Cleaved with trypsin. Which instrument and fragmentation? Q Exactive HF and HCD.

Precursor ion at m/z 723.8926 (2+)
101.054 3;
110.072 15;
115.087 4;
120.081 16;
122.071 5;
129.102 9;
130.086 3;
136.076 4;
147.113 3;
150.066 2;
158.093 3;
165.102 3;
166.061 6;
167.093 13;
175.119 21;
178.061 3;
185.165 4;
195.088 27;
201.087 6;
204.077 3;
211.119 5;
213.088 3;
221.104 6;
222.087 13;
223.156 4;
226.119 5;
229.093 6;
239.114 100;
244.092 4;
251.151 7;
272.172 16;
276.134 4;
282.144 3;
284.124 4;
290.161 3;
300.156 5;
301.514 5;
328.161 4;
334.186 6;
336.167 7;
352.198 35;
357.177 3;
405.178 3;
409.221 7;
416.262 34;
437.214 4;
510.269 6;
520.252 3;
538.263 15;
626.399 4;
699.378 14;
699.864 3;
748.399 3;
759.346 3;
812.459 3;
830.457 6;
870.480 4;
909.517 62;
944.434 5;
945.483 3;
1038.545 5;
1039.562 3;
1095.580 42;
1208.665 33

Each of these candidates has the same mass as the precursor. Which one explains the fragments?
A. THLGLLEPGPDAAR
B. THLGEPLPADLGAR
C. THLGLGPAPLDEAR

B = THLGEPLPADLGAR. Matched b and y ion counts: 7 for A, 12 for B and 7 for C.

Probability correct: 99%
Fragment matches:
| m/z | ion |
|---|---|
| 110.07 | immonium H |
| 158.09 | y1-NH3 |
| 175.12 | y1 |
| 211.12 | a2 |
| 221.10 | b2-H2O |
| 223.16 | internal-HL-CO |
| 239.11 | b2 |
| 251.15 | internal-HL |
| 282.14 | internal-LGE-H2O |
| 284.12 | internal-GEP |
| 300.16 | internal-LGE |
| 334.19 | b3-H2O |
| 352.20 | b3 |
| 357.18 | internal-ADLG |
| 409.22 | b4 |
| 416.26 | y4 |
| 437.21 | internal-HLGE |
| 510.27 | a5 |
| 520.25 | b5-H2O |
| 538.26 | b5 |
| 699.38 | y7 |
| 748.40 | b7 |
| 812.46 | y8 |
| 909.52 | y9 |
| 1095.58 | y11 |
| 1208.67 | y12 |